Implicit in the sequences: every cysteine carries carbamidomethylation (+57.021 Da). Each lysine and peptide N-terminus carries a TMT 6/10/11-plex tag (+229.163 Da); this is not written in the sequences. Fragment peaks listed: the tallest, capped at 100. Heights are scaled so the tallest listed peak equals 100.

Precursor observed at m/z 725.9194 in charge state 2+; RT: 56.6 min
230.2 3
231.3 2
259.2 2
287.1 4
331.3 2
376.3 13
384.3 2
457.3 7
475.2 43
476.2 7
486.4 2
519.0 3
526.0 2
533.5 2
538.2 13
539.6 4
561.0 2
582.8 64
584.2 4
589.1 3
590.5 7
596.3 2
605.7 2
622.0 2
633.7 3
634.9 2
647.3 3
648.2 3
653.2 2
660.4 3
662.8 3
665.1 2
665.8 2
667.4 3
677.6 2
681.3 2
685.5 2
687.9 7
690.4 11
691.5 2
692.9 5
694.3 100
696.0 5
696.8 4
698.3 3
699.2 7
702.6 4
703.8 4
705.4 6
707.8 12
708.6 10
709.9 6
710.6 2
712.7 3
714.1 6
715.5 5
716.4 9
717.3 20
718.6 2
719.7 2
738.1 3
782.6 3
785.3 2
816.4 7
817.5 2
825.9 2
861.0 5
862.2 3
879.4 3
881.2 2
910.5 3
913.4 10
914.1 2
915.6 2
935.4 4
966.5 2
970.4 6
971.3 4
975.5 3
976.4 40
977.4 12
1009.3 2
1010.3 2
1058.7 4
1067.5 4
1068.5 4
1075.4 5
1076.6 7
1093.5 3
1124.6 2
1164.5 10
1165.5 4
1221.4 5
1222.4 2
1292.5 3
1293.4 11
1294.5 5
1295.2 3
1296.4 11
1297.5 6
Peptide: GPPGPPEDVK (99%)
Modifications: only the fixed ones
Elemental formula: C60[13C]8H109N13[15N]2O19
Calculated mass: 1449.8233 Da
Matched intensity: 37%
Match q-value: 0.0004
Species: Mus musculus
Precursor neutral mass: 1449.824 Da
Assignments: 376.3 is y1, 475.2 is y2, 816.4 is y5, 913.4 is y6, 970.4 is y7, 1067.5 is y8, 1164.5 is y9, 582.8 is y9²⁺, 287.1 is b1, 384.3 is b2, 538.2 is b4, 976.4 is b8, 1075.4 is b9, 476.2 is y2 iso1, 817.5 is y5 iso1, 971.3 is y7 iso1, 977.4 is b8 iso1, 1165.5 is y9 iso1

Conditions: Species in the dataset: Homo sapiens and Mus musculus. Experimental condition: material: hippocampus; tmt channels: Ubqln2 knockout and wild type littermates mixed; method: TMT10-plex SPS-MS3, Orbitrap Fusion; fraction: 10. Proteolysis was carried out with trypsin. These are CID spectra. Low-resolution MS/MS; allow 0.5 m/z on fragment masses.